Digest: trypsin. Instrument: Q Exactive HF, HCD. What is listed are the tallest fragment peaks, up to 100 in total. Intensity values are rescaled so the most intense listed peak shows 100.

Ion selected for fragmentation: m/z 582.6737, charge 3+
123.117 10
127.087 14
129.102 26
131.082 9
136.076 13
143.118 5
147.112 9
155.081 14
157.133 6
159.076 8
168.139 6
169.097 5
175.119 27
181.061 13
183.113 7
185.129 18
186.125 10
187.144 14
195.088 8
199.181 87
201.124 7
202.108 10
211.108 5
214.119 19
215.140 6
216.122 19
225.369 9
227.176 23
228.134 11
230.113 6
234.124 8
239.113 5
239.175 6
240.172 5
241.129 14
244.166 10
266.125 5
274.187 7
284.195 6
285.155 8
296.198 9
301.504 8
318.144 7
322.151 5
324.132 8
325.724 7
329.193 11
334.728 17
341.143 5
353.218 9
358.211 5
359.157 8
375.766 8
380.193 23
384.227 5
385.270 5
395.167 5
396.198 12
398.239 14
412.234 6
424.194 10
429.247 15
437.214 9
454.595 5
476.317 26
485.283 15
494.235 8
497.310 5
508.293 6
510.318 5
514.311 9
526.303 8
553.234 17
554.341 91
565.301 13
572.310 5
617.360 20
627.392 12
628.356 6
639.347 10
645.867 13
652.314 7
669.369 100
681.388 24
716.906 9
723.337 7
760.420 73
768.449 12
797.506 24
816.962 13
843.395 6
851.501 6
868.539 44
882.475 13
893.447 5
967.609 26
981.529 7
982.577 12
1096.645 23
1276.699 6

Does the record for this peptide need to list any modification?
No.

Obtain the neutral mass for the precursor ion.
Take the m/z, subtract 1.00728, multiply what remains by 3, and you get 1744.999 Da.

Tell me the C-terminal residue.
Lysine (K)

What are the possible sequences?
LLSAAGHEVAGIIRNPK
Chance of being right: 0.99
Other contenders: n/a

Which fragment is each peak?
147.112 [y1+]; 244.166 [y2+]; 358.211 [y3+]; 514.311 [y4+]; 627.392 [y5+]; 797.506 [y7+]; 868.539 [y8+]; 967.609 [y9+]; 1096.645 [y10+]; 617.360 [y11++]; 645.867 [y12++]; 681.388 [y13++]; 716.906 [y14++]; 760.420 [y15++]; 816.962 [y16++]; 227.176 [b2+]; 129.102 [y1-H2O+]; 851.501 [y8-NH3+]; 296.198 [b3-H2O+]; 199.181 [a2+]; 228.134 [VAG internal]; 230.113 [SAA internal]; 266.125 [AGH internal]; 324.132 [GHE internal]; 395.167 [AGHE internal]; 437.214 [HEVA internal]
Likely also present: IAVNVPSGVPGR/2 at m/z 583.34, with 175.119 [y1+]; 185.129 [b2+]; 284.195 [b3+]; 329.193 [y3+]; 398.239 [b4+]; 485.283 [y5+]; 497.310 [b5+]; 669.369 [y7+]